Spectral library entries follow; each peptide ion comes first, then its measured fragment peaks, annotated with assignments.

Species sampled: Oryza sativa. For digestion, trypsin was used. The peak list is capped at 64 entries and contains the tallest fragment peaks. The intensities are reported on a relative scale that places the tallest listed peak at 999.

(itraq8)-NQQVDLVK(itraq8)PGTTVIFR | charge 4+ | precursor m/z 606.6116
(110.072, 139);(129.105, 76);(136.079, 165);(141.097, 182);(143.107, 276);(145.099, 113);(145.110, 166);(147.111, 211)
(155.083, 80);(158.089, 101);(159.106, 113);(160.090, 340);(161.113, 93);(162.094, 223);(163.103, 332);(175.120, 211) "y1"
(183.114, 80);(185.164, 81);(201.127, 121);(201.183, 608);(203.187, 146);(205.190, 77);(210.133, 98);(219.193, 388)
(221.197, 122);(229.118, 85);(255.086, 77);(276.191, 396);(284.134, 81);(305.209, 332);(305.214, 344) "intact tag";(317.169, 76)
(323.227, 190);(339.171, 141);(357.176, 92) "internal-PGTT";(374.230, 101);(388.284, 149);(419.256, 834) "b1";(420.237, 80);(436.299, 101)
(451.307, 91);(461.293, 186);(461.314, 169);(547.304, 239);(547.314, 137) "b2";(547.331, 177);(658.347, 92) "b3-NH3";(661.913, 146) "y9^2"
(675.369, 85);(675.374, 344) "b3";(676.359, 138);(760.480, 157);(793.448, 170) "y7";(793.473, 105);(846.488, 119);(871.511, 82)
(873.485, 77) "y8-NH3";(889.462, 434) "b5";(889.506, 93);(890.500, 999) "y8";(890.531, 740);(1323.792, 85);(1535.946, 90);(1650.000, 235) "y12"
Est. probability: 0.99